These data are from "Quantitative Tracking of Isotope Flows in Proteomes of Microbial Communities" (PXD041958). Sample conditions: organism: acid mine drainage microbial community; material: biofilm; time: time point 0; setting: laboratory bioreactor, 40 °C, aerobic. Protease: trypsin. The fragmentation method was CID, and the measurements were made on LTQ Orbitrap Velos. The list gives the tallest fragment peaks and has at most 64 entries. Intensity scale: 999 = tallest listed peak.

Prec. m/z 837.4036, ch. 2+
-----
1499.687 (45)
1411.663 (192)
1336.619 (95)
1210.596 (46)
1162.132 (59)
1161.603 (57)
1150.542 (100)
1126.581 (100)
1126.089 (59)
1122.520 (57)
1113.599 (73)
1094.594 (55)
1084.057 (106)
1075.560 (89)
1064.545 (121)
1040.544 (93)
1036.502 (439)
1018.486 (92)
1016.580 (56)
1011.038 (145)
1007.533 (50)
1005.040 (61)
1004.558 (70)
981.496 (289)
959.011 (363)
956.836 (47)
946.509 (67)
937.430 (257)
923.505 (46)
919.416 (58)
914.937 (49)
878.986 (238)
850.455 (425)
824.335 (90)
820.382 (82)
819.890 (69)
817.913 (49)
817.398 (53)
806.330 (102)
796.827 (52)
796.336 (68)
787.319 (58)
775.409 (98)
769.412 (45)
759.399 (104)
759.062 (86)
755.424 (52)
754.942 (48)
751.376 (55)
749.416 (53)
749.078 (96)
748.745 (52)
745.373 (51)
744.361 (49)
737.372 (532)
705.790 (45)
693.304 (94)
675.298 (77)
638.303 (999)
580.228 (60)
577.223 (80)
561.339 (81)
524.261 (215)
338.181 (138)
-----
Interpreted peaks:
ion	m/z
y2	338.181
y3	524.261
y4	638.303
y5	737.372
y6	850.455
y7	981.496
y11	1411.663
b5	580.228
b6	693.304
b8	937.430
b9	1036.502
b10	1150.542
b11	1336.619
b12	1499.687
b6-H2O	675.298
b7-H2O	806.330
b8-H2O	919.416
b9-H2O	1018.486
ID: YVSDDLMLVNWYR - very strong, 99%
Precursor mass error: +0.4 ppm
Matched intensity: 54%
Cleavages seen: 9 of 12
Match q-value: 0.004